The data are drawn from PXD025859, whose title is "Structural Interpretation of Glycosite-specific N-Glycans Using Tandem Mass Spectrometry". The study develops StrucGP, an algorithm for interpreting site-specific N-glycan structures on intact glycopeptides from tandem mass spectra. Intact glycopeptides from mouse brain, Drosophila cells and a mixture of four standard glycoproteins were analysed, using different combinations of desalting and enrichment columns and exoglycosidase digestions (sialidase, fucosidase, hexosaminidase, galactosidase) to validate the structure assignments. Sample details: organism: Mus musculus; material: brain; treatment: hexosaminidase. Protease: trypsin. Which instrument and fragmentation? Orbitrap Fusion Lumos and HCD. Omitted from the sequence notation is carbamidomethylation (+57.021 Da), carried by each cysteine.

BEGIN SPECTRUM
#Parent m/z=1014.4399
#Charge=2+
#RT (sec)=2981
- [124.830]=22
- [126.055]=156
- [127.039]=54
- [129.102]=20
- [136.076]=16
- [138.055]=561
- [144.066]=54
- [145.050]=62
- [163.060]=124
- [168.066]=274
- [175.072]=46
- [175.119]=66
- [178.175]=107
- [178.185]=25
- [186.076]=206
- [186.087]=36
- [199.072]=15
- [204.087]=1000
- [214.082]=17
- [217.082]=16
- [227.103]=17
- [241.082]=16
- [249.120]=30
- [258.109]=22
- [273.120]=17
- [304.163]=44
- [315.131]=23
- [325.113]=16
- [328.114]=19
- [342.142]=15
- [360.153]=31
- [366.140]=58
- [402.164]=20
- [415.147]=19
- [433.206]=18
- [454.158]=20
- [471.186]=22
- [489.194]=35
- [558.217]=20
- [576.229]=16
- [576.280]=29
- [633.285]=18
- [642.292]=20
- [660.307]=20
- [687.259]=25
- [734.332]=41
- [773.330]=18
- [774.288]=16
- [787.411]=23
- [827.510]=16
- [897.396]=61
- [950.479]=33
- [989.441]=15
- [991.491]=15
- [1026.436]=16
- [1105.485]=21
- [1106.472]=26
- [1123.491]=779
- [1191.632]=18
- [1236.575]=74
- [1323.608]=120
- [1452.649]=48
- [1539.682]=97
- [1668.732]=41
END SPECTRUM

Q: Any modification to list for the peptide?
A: No, there is none to report.

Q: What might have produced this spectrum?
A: {"SSGQESESIPEYTAEEER": "99%"}

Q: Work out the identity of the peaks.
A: 136.08 [immonium Y] | 175.07 [b2] | 175.12 [y1] | 214.08 [b3-18] | 273.12 [int. SGQ] | 304.16 [y2] | 315.13 [int. GQE] | 342.14 [b4-18] | 360.15 [b4] | 402.16 [int. SGQE] | 433.21 [y3] | 471.19 [b5-18] | 489.19 [b5] | 558.22 [b6-18] | 576.23 [b6] | 633.29 [y5] | 687.26 [b7-18] | 734.33 [y6] | 774.29 [b8-18] | 897.40 [y7] | 1026.44 [y8] | 1105.49 [y9-18] | 1106.47 [y9-17] | 1123.49 [y9] | 1236.58 [y10] | 1323.61 [y11] | 1452.65 [y12] | 1539.68 [y13] | 1668.73 [y14]

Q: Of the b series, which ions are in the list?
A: b2, b4, b5 and b6.

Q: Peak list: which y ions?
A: y1, y2, y3, y5, y6, y7, y8, y9, y10, y11, y12, y13 and y14.

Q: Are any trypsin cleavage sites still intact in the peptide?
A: No, none.